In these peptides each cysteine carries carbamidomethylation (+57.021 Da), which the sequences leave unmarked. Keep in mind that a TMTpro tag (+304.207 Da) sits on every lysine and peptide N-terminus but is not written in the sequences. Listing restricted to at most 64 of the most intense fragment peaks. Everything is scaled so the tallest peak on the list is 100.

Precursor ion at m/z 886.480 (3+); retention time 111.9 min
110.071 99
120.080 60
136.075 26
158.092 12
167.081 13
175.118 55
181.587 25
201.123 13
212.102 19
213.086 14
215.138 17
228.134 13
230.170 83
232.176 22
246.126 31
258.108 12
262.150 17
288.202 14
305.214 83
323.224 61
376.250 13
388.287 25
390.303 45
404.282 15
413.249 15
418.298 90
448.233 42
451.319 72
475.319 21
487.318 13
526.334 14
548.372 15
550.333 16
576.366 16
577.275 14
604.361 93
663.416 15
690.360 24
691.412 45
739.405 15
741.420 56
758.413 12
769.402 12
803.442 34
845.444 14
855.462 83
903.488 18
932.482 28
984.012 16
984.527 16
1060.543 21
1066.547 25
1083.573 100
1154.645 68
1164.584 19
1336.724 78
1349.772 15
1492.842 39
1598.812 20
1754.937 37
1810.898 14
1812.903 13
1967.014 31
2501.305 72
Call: LCLPDFDKQELLECIR
Reliability: 99%
Modifications: only the fixed ones
Chemical formula: C105[13C]14H195N25[15N]4O34S2
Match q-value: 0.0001
Neutral mass: 2656.418 Da
Order not shown by the fragments: C2-L3, P4-D5, F6-D7
What each peak is:
175.118,y1
288.202,y2
448.233,y3
577.275,y4
690.360,y5
803.442,y6
932.482,y7
1060.543,y8
1492.842,y9
1754.937,y11
1967.014,y13
984.012,y13^2+
418.298,b1
691.412,b3
903.488,b5
158.092,y1-17
390.303,a1
550.333,a2
663.416,a3
120.080,F immonium
305.214,intact tag

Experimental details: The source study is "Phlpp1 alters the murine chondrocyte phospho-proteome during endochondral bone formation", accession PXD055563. In terms of species, the sample is from Mus musculus. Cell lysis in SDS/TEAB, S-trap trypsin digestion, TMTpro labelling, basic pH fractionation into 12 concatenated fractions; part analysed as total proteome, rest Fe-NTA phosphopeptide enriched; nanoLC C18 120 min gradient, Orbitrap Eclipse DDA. Proteins were cut into peptides with trypsin.